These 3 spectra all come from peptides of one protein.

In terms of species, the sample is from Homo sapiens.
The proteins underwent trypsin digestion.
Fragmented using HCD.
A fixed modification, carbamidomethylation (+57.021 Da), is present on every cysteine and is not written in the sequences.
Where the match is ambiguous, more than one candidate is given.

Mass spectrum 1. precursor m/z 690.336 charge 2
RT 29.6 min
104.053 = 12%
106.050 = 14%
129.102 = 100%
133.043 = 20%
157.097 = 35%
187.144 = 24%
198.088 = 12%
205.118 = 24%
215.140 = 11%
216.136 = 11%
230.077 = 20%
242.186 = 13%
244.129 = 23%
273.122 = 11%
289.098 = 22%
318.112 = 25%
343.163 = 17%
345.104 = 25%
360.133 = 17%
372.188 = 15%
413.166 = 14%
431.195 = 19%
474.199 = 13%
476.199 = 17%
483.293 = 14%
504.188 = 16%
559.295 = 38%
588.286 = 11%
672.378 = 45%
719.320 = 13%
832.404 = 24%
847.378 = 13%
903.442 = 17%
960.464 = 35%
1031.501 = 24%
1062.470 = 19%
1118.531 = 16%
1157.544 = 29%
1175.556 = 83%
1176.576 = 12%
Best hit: IKDAMICAGASGVS
Probability correct: 0.98
Peak identities:
104.053 = 12% [imm. M]
106.050 = 14% [y1]
129.102 = 100% [int. GV-CO]
133.043 = 20% [imm. C(cam)]
157.097 = 35% [int. GV]
187.144 = 24% [?]
198.088 = 12% [?]
205.118 = 24% [y2]
215.140 = 11% [?]
216.136 = 11% [?]
230.077 = 20% [?]
242.186 = 13% [b2]
244.129 = 23% [y3-H2O]
273.122 = 11% [?]
289.098 = 22% [int. CAG]
318.112 = 25% [int. DAM]
343.163 = 17% [?]
345.104 = 25% [?]
360.133 = 17% [int. CAGA]
372.188 = 15% [?]
413.166 = 14% [?]
431.195 = 19% [int. DAMI]
474.199 = 13% [?]
476.199 = 17% [int. AMIC]
483.293 = 14% [?]
504.188 = 16% [?]
559.295 = 38% [b5]
588.286 = 11% [b12²⁺]
672.378 = 45% [b6]
719.320 = 13% [?]
832.404 = 24% [b7]
847.378 = 13% [?]
903.442 = 17% [b8]
960.464 = 35% [b9]
1031.501 = 24% [b10]
1062.470 = 19% [?]
1118.531 = 16% [b11]
1157.544 = 29% [b12-H2O]
1175.556 = 83% [b12]
1176.576 = 12% [?]

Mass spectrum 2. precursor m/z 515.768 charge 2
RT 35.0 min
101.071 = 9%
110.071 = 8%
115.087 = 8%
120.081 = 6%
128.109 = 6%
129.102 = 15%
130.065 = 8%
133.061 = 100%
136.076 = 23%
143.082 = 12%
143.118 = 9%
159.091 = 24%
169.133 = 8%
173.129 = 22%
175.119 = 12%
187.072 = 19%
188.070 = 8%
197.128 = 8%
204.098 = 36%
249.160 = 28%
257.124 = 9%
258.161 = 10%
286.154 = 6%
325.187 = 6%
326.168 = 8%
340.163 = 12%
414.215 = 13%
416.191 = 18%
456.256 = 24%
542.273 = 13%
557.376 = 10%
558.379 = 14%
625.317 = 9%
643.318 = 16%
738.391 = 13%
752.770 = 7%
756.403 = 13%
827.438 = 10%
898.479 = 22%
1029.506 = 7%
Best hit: WVQQTLAAN
Probability correct: 0.99
Peak identities:
101.071 = 9% [imm. Q]
110.071 = 8% [?]
115.087 = 8% [int. AA-CO]
120.081 = 6% [?]
128.109 = 6% [?]
129.102 = 15% [?]
130.065 = 8% [?]
133.061 = 100% [y1]
136.076 = 23% [?]
143.082 = 12% [int. AA]
143.118 = 9% [?]
159.091 = 24% [imm. W]
169.133 = 8% [?]
173.129 = 22% [?]
175.119 = 12% [?]
187.072 = 19% [y2-NH3]
188.070 = 8% [?]
197.128 = 8% [?]
204.098 = 36% [y2]
249.160 = 28% [?]
257.124 = 9% [y3-H2O]
258.161 = 10% [a2]
286.154 = 6% [b2]
325.187 = 6% [?]
326.168 = 8% [?]
340.163 = 12% [?]
414.215 = 13% [b3]
416.191 = 18% [?]
456.256 = 24% [?]
542.273 = 13% [b4]
557.376 = 10% [?]
558.379 = 14% [?]
625.317 = 9% [b5-H2O]
643.318 = 16% [b5]
738.391 = 13% [b6-H2O]
752.770 = 7% [?]
756.403 = 13% [b6]
827.438 = 10% [b7]
898.479 = 22% [b8]
1029.506 = 7% [?]

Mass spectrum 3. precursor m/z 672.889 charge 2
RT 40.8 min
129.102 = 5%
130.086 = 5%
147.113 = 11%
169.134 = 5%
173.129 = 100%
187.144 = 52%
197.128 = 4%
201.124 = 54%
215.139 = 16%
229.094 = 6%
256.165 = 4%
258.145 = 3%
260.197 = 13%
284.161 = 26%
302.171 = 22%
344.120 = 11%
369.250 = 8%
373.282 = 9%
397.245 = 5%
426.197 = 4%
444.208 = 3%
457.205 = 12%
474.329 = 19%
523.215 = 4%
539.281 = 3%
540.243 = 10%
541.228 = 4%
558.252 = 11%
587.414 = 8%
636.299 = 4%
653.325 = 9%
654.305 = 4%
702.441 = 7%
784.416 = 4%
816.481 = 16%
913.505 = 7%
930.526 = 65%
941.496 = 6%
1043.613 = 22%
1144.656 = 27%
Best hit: SLTINNDITLLK
Probability correct: 0.99
Peak identities:
129.102 = 5% [y1-H2O]
130.086 = 5% [y1-NH3]
147.113 = 11% [y1]
169.134 = 5% [?]
173.129 = 100% [a2]
187.144 = 52% [int. LT-CO]
197.128 = 4% [int. LT-H2O]
201.124 = 54% [b2]
215.139 = 16% [int. LT]
229.094 = 6% [int. NN]
256.165 = 4% [?]
258.145 = 3% [?]
260.197 = 13% [y2]
284.161 = 26% [b3-H2O]
302.171 = 22% [b3]
344.120 = 11% [int. NND]
369.250 = 8% [?]
373.282 = 9% [y3]
397.245 = 5% [b4-H2O]
426.197 = 4% [?]
444.208 = 3% [int. NDIT]
457.205 = 12% [int. INND]
474.329 = 19% [y4]
523.215 = 4% [?]
539.281 = 3% [?]
540.243 = 10% [?]
541.228 = 4% [?]
558.252 = 11% [?]
587.414 = 8% [y5]
636.299 = 4% [?]
653.325 = 9% [?]
654.305 = 4% [?]
702.441 = 7% [y6]
784.416 = 4% [?]
816.481 = 16% [y7]
913.505 = 7% [y8-NH3]
930.526 = 65% [y8]
941.496 = 6% [?]
1043.613 = 22% [y9]
1144.656 = 27% [y10]

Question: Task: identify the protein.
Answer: Chymotrypsinogen A (P00766, Bos taurus).

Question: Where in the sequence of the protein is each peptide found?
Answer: SLTINNDITLLK (96-107), IKDAMICAGASGVS (176-189), WVQQTLAAN (237-245).

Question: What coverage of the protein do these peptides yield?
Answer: Sequence coverage: 35/245 residues, 14%.